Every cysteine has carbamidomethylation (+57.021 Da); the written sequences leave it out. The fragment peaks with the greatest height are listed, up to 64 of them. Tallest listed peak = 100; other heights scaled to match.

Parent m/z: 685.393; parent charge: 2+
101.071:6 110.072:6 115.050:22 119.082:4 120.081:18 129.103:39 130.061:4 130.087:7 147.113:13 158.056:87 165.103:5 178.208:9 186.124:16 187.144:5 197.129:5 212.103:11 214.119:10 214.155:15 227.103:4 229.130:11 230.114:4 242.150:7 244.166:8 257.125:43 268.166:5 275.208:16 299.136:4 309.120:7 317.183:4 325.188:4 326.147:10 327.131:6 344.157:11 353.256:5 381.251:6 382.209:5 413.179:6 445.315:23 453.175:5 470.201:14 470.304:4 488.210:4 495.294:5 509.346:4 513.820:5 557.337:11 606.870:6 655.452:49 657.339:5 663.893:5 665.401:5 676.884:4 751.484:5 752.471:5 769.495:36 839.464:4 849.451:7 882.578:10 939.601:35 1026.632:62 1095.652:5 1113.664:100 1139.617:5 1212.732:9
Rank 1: [Acetyl]-N[Deamidated]VSSGINPIGIKK
ID confidence: 0.90
Not ruled out: none
Modifications: acetylation on the N-terminus and deamidation on N1 | Cleavages seen: 10 of 12 | Order not fixed by the main ion series: P8-I9, G10-I11
Assigned peaks: 147.11: y1; 275.21: y2; 445.32: y4; 655.45: y6; 769.50: y7; 882.58: y8; 939.60: y9; 470.30: y9^2; 1026.63: y10; 513.82: y10^2; 1113.66: y11; 557.34: y11^2; 1212.73: y12; 606.87: y12^2; 129.10: y1-18; 130.09: y1-17; 752.47: y7-17; 1095.65: y11-18; 212.10: internal-NP; 268.17: internal-PIG; 325.19: internal-INP; 381.25: internal-PIGI; 382.21: internal-GINP; 509.35: internal-PIGIK

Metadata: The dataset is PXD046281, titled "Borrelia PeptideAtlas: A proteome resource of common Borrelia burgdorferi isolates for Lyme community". The sample material stems from Borreliella burgdorferi.